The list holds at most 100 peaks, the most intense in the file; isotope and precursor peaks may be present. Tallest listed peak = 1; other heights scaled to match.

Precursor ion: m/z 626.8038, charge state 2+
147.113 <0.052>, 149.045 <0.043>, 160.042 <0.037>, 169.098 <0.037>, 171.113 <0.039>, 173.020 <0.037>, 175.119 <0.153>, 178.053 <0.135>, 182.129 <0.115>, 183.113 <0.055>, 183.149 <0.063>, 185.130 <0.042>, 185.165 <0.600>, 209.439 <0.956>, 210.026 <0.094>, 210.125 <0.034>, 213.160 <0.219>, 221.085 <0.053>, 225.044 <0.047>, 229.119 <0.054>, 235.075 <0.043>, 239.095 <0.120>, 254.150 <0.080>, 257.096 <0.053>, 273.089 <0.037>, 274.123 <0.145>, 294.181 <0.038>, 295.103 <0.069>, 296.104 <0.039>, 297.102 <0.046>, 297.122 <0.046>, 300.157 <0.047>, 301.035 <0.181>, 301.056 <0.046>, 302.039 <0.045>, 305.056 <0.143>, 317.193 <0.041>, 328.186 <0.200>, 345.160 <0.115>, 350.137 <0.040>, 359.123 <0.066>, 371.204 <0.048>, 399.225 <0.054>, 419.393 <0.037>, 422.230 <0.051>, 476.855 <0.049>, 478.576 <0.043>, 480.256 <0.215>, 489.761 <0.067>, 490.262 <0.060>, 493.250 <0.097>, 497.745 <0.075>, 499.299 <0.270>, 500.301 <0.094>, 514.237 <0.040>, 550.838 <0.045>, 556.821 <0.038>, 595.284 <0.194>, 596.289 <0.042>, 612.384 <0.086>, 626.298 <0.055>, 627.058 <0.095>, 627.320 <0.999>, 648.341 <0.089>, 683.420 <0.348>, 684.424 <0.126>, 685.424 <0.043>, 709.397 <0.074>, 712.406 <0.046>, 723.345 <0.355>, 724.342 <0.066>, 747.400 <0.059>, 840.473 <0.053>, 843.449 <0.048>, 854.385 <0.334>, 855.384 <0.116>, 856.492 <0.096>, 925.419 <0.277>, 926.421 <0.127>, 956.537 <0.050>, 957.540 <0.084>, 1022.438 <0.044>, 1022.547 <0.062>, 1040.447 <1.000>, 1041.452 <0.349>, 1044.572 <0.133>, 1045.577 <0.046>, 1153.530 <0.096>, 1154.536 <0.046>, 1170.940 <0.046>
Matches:
#1 VLDAMQDSFAR, secure
PTMs: none; Formula: C53H85N15O18S; Theoretical neutral mass: 1251.5918 Da; Mass error: +1.0 ppm; Explained intensity: 40%; Cleavages seen: 8 of 10; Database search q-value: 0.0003; Species: Mus musculus; Measured neutral mass: 1251.593 Da; Order not shown by the fragments: S8-A10
Peak assignments: 175.119 -> y1 | 480.256 -> y4 | 595.284 -> y5 | 723.345 -> y6 | 854.385 -> y7 | 925.419 -> y8 | 1040.447 -> y9 | 1153.530 -> y10 | 213.160 -> b2 | 328.186 -> b3 | 399.225 -> b4 | 1022.438 -> y9-H2O | 185.165 -> a2 | 229.119 -> internal LD | 300.157 -> internal LDA | 350.137 -> internal DSF | 596.289 -> y5 isotope | 724.342 -> y6 isotope | 855.384 -> y7 isotope | 926.421 -> y8 isotope | 1041.452 -> y9 isotope | 1154.536 -> y10 isotope

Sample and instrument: Species sampled: Mus musculus. Conditions of this sample: material: cerebrospinal fluid. enzyme=trypsin. How were the spectra acquired? On Q Exactive HF, using HCD.